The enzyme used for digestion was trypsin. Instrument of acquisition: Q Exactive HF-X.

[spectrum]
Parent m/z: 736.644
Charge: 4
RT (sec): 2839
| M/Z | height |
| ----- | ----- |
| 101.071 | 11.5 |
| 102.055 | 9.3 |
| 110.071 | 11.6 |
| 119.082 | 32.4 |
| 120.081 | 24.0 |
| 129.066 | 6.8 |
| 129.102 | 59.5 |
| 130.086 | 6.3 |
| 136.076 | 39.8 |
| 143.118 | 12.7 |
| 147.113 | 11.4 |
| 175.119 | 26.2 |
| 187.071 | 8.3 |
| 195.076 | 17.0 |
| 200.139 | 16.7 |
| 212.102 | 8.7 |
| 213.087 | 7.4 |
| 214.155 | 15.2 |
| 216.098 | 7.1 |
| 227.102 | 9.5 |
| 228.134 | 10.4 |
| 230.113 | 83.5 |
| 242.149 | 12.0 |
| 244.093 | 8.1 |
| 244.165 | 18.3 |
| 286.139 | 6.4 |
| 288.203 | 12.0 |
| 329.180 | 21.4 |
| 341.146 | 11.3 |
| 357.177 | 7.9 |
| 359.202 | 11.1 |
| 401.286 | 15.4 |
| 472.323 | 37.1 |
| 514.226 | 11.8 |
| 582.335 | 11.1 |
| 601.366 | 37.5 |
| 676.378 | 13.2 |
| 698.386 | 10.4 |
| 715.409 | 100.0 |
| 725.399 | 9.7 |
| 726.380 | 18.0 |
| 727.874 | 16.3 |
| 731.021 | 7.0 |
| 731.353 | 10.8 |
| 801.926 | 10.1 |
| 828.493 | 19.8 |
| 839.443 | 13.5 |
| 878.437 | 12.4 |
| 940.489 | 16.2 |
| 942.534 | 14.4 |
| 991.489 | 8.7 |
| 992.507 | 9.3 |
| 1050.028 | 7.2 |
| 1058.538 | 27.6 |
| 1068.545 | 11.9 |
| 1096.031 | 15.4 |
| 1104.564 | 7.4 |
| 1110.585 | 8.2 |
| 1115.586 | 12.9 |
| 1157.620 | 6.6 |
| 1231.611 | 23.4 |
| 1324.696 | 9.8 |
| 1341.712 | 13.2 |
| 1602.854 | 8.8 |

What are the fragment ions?
y1 +R at 175.119 | y2 +L at 288.203 | y3 +L at 401.286 | y4 +A at 472.323 | y5 +E at 601.366 | y6 +N at 715.409 | y7 +I at 828.493 | y8 +N at 942.534 | y11 +GGT at 1157.620 | y13 +PS at 1341.712 | y20²⁺ at 1115.586 | b2 +TQ at 230.113 | b3 +V at 329.180 | b9 at 991.489 | b10 +I at 1104.564 | b14 at 1602.854 | b14²⁺ at 801.926 | b20²⁺ at 1058.538 | y6-NH3 at 698.386 | y13-NH3 at 1324.696 | y14-H2O²⁺ at 726.380 | b2-H2O at 212.102 | b2-NH3 at 213.087 | b19-H2O²⁺ at 992.507 | b20-NH3²⁺ at 1050.028 | internal AD at 187.071 | internal AK at 200.139 | internal IQ-CO at 214.155 | internal TN at 216.098 | internal QV at 228.134 | internal IQ at 242.149 | internal NE at 244.093 | internal VAD at 286.139 | internal INE at 357.177 | internal PSGGTN at 514.226 | immonium Q at 101.071 | immonium E at 102.055 | immonium Y at 136.076

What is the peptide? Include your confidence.
  TQVADAKNYIEKIQPSGGTNINEALLR - 0.99

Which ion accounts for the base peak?
m/z 715.409 is y6: the last 6 residues (NEALLR), charge 1+.

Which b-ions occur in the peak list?
b2, b3, b9, b10, b14 and b20.

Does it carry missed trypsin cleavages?
2 skipped, after K7 and K12.

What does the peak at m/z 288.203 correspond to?
The ion at m/z 288.203 is y2, corresponding to the last 2 residues (LR), charge 1+.